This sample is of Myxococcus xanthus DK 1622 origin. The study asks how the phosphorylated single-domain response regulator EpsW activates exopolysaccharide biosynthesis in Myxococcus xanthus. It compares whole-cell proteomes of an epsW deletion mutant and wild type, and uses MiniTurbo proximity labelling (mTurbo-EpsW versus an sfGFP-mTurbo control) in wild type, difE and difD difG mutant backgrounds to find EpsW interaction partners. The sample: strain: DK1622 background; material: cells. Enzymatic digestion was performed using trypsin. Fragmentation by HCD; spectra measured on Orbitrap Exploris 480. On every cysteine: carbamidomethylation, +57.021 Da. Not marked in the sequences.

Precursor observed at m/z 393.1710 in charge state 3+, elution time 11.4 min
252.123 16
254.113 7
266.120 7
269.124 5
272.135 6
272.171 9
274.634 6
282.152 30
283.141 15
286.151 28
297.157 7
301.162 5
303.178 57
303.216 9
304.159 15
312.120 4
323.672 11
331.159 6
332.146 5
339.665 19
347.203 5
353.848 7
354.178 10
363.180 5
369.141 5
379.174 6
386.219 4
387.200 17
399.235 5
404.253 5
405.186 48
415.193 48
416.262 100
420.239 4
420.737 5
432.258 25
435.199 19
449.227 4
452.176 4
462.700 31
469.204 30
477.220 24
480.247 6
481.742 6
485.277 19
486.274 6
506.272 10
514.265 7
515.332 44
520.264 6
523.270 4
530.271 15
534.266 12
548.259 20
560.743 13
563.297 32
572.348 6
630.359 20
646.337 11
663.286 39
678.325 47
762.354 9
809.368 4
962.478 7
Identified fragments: 254.11 = b3; 282.15 = y4²⁺; 286.15 = y2-H2O; 304.16 = y2; 312.12 = internal-N[Ammonia-loss]VD; 339.67 = y5²⁺; 369.14 = b4; 405.19 = y6²⁺; 432.26 = y3; 462.70 = y7²⁺; 560.74 = y9²⁺; 563.30 = y4; 678.33 = y5; 809.37 = y6
Possible peptides:
* GN[Ammonia-loss]VDMDMKER (prob. 0.75)
Precursor neutral mass: 1176.491 Da